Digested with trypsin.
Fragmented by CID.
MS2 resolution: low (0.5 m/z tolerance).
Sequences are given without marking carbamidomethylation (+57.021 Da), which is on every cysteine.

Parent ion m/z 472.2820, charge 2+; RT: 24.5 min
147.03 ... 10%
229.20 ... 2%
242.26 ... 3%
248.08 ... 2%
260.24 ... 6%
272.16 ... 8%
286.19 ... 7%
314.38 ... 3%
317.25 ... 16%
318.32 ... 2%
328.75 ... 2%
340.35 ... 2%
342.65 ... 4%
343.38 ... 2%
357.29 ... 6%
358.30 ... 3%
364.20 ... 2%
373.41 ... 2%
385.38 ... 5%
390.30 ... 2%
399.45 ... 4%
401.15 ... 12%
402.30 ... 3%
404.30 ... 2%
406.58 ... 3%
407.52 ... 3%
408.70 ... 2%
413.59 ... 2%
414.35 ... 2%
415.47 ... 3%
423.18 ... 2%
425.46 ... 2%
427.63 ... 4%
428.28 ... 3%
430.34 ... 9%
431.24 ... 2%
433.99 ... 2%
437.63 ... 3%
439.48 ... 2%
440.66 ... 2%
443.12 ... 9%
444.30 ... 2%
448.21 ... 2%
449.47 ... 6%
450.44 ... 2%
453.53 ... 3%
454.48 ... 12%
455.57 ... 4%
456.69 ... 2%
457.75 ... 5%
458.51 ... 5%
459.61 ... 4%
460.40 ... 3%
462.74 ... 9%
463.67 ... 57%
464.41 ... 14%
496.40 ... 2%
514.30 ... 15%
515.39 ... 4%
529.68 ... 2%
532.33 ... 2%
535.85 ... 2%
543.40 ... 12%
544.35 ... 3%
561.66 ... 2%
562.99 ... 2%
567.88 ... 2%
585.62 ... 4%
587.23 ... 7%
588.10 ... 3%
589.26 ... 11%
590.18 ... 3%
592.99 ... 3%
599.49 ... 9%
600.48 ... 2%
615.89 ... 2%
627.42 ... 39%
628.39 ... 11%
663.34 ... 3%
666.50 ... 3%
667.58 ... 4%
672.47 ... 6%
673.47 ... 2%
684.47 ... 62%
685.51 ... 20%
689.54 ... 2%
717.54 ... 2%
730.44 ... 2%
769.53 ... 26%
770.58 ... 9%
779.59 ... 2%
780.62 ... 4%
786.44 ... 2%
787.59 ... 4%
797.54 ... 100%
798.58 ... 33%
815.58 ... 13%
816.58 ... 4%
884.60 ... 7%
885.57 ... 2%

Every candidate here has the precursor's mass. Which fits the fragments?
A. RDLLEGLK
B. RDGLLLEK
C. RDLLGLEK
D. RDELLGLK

RDELLGLK, choice D. Counting the matched b and y ions gives 13 for A, 8 for B, 7 for C and 16 for D.

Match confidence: 99%
Labelled peaks: y1 at 147.03; y2 at 260.24; y3 at 317.25; y4 at 430.34; y5 at 543.40; y6 at 672.47; y7 at 787.59; b2 at 272.16; b3 at 401.15; b4 at 514.30; b5 at 627.42; b6 at 684.47; b7 at 797.54; y2-H2O at 242.26; y7-H2O or a7 at 769.53; p-H2O^2+ at 463.67; b3 iso1 at 402.30; y4 iso1 at 431.24; b4 iso1 at 515.39; y5 iso1 at 544.35; b5 iso1 at 628.39; y6 iso1 at 673.47; b6 iso1 at 685.51; b7 iso1 at 798.58